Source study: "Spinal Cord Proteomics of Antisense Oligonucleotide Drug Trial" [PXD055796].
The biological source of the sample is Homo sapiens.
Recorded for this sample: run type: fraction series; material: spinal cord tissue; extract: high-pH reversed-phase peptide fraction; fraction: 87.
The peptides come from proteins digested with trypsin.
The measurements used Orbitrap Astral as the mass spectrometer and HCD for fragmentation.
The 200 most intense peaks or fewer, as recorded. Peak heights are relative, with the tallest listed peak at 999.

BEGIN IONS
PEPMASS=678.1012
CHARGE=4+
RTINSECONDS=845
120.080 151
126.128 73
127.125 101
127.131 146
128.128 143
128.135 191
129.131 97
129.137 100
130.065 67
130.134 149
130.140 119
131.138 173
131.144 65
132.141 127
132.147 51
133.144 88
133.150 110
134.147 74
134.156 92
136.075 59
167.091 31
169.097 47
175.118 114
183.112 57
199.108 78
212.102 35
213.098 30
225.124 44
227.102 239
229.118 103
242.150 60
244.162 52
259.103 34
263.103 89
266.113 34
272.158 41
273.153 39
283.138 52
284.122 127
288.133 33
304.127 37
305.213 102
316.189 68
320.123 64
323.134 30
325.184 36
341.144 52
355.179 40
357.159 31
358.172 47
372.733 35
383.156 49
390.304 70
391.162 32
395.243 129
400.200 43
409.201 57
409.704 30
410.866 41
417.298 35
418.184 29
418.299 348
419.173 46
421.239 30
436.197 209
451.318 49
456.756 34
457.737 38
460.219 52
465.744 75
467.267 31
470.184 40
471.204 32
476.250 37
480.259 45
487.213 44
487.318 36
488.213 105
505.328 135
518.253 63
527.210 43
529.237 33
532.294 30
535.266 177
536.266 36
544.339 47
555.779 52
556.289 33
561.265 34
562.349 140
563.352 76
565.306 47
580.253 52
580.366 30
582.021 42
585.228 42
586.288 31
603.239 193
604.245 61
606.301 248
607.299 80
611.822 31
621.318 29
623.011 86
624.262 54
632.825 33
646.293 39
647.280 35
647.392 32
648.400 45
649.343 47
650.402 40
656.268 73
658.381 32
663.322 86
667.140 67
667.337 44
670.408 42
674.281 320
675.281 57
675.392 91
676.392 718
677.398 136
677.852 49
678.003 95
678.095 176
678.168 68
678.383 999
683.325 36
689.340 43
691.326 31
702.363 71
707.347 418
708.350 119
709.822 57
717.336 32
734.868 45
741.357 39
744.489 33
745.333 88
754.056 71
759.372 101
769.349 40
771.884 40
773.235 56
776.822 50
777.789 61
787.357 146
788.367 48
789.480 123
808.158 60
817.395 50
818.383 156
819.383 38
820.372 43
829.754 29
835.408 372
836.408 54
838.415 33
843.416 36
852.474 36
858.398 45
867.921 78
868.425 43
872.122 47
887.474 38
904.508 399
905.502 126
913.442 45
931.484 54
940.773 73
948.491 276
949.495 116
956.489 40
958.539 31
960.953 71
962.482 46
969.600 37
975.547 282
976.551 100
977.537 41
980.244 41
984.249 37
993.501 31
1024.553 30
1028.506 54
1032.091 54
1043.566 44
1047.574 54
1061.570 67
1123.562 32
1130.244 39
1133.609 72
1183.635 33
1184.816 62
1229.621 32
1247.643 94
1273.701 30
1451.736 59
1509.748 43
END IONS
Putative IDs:
* [TMTpro]-ISGNLDAPEGGFDAILQTAVC[Carbamidomethyl]TR, 0.99
Elemental formula: C110[13C]7H190N30[15N]2O39S
Calculated monoisotopic mass: 2708.3764 Da
Precursor mass error: -0.3 ppm
Share of listed intensity explained: 58%
Species: Homo sapiens
Measured neutral mass: 2708.376 Da
Ion assignments:
immonium F	120.080
tag reporter	126.128
tag reporter	127.125
tag reporter	127.131
tag reporter	128.128
tag reporter	128.135
tag reporter	129.131
tag reporter	129.137
tag reporter	130.134
tag reporter	130.140
tag reporter	131.138
tag reporter	131.144
tag reporter	132.141
tag reporter	132.147
tag reporter	133.144
tag reporter	133.150
tag reporter	134.147
tag reporter	134.156
int. AP	169.097
y1	175.118
int. PE-CO	199.108
int. PE	227.102
int. LD	229.118
int. LQ	242.150
int. SGN	259.103
int. FD	263.103
int. TAV	272.158
int. DAP	284.122
cleaved tag	305.213
int. GFD	320.123
int. PEGG	341.144
a1	390.304
int. EGGF	391.162
y7-H2O++	409.201
y7-H2O++ 13C	409.704
y3-H2O	418.184
b1	418.299
y3-NH3	419.173
y3	436.197
y8-H2O++	465.744
b2-H2O	487.318
int. PEGGF	488.213
b2	505.328
y4	535.266
y4 13C	536.266
b3-H2O	544.339
b3	562.349
b3 13C	563.352
int. PEGGFD	603.239
int. PEGGFD 13C	604.245
y5	606.301
y5 13C	607.299
a4	648.400
b4-H2O	658.381
b4	676.392
b4 13C	677.398
parent++++	678.095
y6-H2O	689.340
y6	707.347
y6 13C	708.350
b5	789.480
y7-H2O	817.395
y7-NH3	818.383
y7-NH3 13C	819.383
y7	835.408
y7 13C	836.408
y16++	867.921
y16++ 13C	868.425
b6-NH3	887.474
b6	904.508
y8	948.491
y8 13C	949.495
y18++	960.953
b7	975.547
b7 13C	976.551
y9-H2O	1043.566
y9	1061.570
b9-H2O	1183.635
y11-H2O	1229.621
y11	1247.643
y13	1451.736